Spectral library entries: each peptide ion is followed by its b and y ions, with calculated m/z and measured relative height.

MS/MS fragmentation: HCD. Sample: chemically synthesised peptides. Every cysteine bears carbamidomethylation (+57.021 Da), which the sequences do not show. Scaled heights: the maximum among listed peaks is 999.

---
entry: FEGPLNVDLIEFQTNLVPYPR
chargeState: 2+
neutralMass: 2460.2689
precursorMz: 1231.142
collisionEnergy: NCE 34
ions:
- {m_z: 175.119, rel_int: 282, ann: "y1"}
- {m_z: 272.172, rel_int: 504, ann: "y2"}
- {m_z: 435.235, rel_int: 53, ann: "y3"}
- {m_z: 532.288, rel_int: 999, ann: "y4"}
- {m_z: 631.356, rel_int: 251, ann: "y5"}
- {m_z: 744.440, rel_int: 197, ann: "y6"}
- {m_z: 858.483, rel_int: 268, ann: "y7"}
- {m_z: 959.531, rel_int: 92, ann: "y8"}
- {m_z: 1087.589, rel_int: 73, ann: "y9"}
- {m_z: 1234.658, rel_int: 118, ann: "y10"}
- {m_z: 1363.700, rel_int: 52, ann: "y11"}

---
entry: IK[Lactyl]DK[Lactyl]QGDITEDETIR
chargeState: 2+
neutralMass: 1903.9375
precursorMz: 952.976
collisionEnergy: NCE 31
ions:
- {m_z: 175.119, rel_int: 392, ann: "y1"}
- {m_z: 288.203, rel_int: 385, ann: "y2"}
- {m_z: 314.207, rel_int: 608, ann: "b2"}
- {m_z: 389.251, rel_int: 79, ann: "y3"}
- {m_z: 429.234, rel_int: 465, ann: "b3"}
- {m_z: 432.209, rel_int: 26, ann: "y7²⁺"}
- {m_z: 518.293, rel_int: 127, ann: "y4"}
- {m_z: 572.298, rel_int: 9, ann: "b9²⁺"}
- {m_z: 629.350, rel_int: 172, ann: "b4"}
- {m_z: 633.320, rel_int: 226, ann: "y5"}
- {m_z: 757.409, rel_int: 79, ann: "b5"}
- {m_z: 762.363, rel_int: 189, ann: "y6"}
- {m_z: 809.378, rel_int: 12, ann: "b13²⁺"}
- {m_z: 814.430, rel_int: 32, ann: "b6"}
- {m_z: 863.411, rel_int: 518, ann: "y7"}
- {m_z: 929.457, rel_int: 56, ann: "b7"}
- {m_z: 976.495, rel_int: 290, ann: "y8"}
- {m_z: 1042.542, rel_int: 28, ann: "b8"}
- {m_z: 1091.521, rel_int: 80, ann: "y9"}
- {m_z: 1148.543, rel_int: 999, ann: "y10"}
- {m_z: 1276.602, rel_int: 529, ann: "y11"}
- {m_z: 1476.718, rel_int: 59, ann: "y12"}
- {m_z: 1591.745, rel_int: 411, ann: "y13"}
- {m_z: 1791.861, rel_int: 21, ann: "y14"}

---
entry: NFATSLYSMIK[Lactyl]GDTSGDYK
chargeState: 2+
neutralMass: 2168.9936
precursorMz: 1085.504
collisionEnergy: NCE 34
ions:
- {m_z: 147.113, rel_int: 196, ann: "y1"}
- {m_z: 262.119, rel_int: 860, ann: "b2"}
- {m_z: 310.176, rel_int: 505, ann: "y2"}
- {m_z: 333.156, rel_int: 715, ann: "b3"}
- {m_z: 425.203, rel_int: 75, ann: "y3"}
- {m_z: 434.203, rel_int: 151, ann: "b4"}
- {m_z: 482.225, rel_int: 222, ann: "y4"}
- {m_z: 569.257, rel_int: 309, ann: "y5"}
- {m_z: 634.320, rel_int: 60, ann: "b6"}
- {m_z: 670.304, rel_int: 569, ann: "y6"}
- {m_z: 785.331, rel_int: 248, ann: "y7"}
- {m_z: 842.353, rel_int: 999, ann: "y8"}
- {m_z: 1042.469, rel_int: 771, ann: "y9"}
- {m_z: 1155.553, rel_int: 370, ann: "y10"}
- {m_z: 1286.593, rel_int: 199, ann: "y11"}
- {m_z: 1373.625, rel_int: 466, ann: "y12"}
- {m_z: 1536.689, rel_int: 525, ann: "y13"}
- {m_z: 1649.773, rel_int: 86, ann: "y14"}
- {m_z: 1736.805, rel_int: 134, ann: "y15"}
- {m_z: 1837.852, rel_int: 45, ann: "y16"}

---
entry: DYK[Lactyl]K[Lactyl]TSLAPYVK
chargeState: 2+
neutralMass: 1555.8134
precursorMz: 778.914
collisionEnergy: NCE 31
ions:
- {m_z: 147.113, rel_int: 268, ann: "y1"}
- {m_z: 246.181, rel_int: 438, ann: "y2"}
- {m_z: 279.098, rel_int: 136, ann: "b2"}
- {m_z: 409.245, rel_int: 35, ann: "y3"}
- {m_z: 479.214, rel_int: 389, ann: "b3"}
- {m_z: 506.297, rel_int: 999, ann: "y4"}
- {m_z: 577.334, rel_int: 272, ann: "y5"}
- {m_z: 639.869, rel_int: 36, ann: "y10²⁺"}
- {m_z: 679.330, rel_int: 149, ann: "b4"}
- {m_z: 690.419, rel_int: 109, ann: "y6"}
- {m_z: 721.401, rel_int: 50, ann: "y11²⁺"}
- {m_z: 777.451, rel_int: 125, ann: "y7"}
- {m_z: 780.377, rel_int: 87, ann: "b5"}
- {m_z: 878.498, rel_int: 530, ann: "y8"}
- {m_z: 980.494, rel_int: 22, ann: "b7"}
- {m_z: 1051.531, rel_int: 13, ann: "b8"}
- {m_z: 1078.614, rel_int: 212, ann: "y9"}
- {m_z: 1278.730, rel_int: 73, ann: "y10"}
- {m_z: 1311.647, rel_int: 9, ann: "b10"}

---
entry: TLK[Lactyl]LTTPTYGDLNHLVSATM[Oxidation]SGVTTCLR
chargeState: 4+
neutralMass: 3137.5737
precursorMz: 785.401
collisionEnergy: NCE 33
ions:
- {m_z: 175.119, rel_int: 156, ann: "y1"}
- {m_z: 215.139, rel_int: 153, ann: "b2"}
- {m_z: 288.203, rel_int: 51, ann: "y2"}
- {m_z: 415.255, rel_int: 999, ann: "b3"}
- {m_z: 528.339, rel_int: 203, ann: "b4"}
- {m_z: 629.387, rel_int: 89, ann: "b5"}
- {m_z: 730.435, rel_int: 88, ann: "b6"}
- {m_z: 749.384, rel_int: 556, ann: "b20³⁺"}
- {m_z: 806.419, rel_int: 556, ann: "y7"}

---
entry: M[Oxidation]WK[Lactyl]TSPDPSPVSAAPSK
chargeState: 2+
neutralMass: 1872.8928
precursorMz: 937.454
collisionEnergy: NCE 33
ions:
- {m_z: 147.113, rel_int: 397, ann: "y1"}
- {m_z: 234.145, rel_int: 123, ann: "y2"}
- {m_z: 331.198, rel_int: 599, ann: "y3"}
- {m_z: 334.122, rel_int: 239, ann: "b2"}
- {m_z: 402.235, rel_int: 195, ann: "y4"}
- {m_z: 473.272, rel_int: 103, ann: "y5"}
- {m_z: 516.229, rel_int: 136, ann: "b8²⁺"}
- {m_z: 534.238, rel_int: 906, ann: "b3"}
- {m_z: 560.304, rel_int: 229, ann: "y6"}
- {m_z: 635.286, rel_int: 97, ann: "b4"}
- {m_z: 756.425, rel_int: 217, ann: "y8"}
- {m_z: 843.457, rel_int: 34, ann: "y9"}
- {m_z: 940.510, rel_int: 999, ann: "y10"}
- {m_z: 1055.537, rel_int: 55, ann: "y11"}
- {m_z: 1152.589, rel_int: 600, ann: "y12"}
- {m_z: 1239.622, rel_int: 254, ann: "y13"}
- {m_z: 1340.669, rel_int: 373, ann: "y14"}
- {m_z: 1540.785, rel_int: 97, ann: "y15"}

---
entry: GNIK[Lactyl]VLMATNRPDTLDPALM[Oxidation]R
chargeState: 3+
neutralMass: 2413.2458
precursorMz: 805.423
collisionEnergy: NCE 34
ions:
- {m_z: 172.072, rel_int: 471, ann: "b2"}
- {m_z: 175.119, rel_int: 643, ann: "y1"}
- {m_z: 243.140, rel_int: 107, ann: "b4²⁺"}
- {m_z: 285.156, rel_int: 338, ann: "b3"}
- {m_z: 485.272, rel_int: 163, ann: "b4"}
- {m_z: 584.340, rel_int: 123, ann: "b5"}
- {m_z: 603.328, rel_int: 999, ann: "y5"}
- {m_z: 758.383, rel_int: 67, ann: "y13²⁺"}
- {m_z: 793.901, rel_int: 66, ann: "y14²⁺"}
- {m_z: 859.422, rel_int: 467, ann: "y15²⁺"}
- {m_z: 915.964, rel_int: 306, ann: "y16²⁺"}
- {m_z: 932.487, rel_int: 113, ann: "y8"}
- {m_z: 965.498, rel_int: 423, ann: "y17²⁺"}
- {m_z: 1065.556, rel_int: 84, ann: "y18²⁺"}
- {m_z: 1144.567, rel_int: 116, ann: "y10"}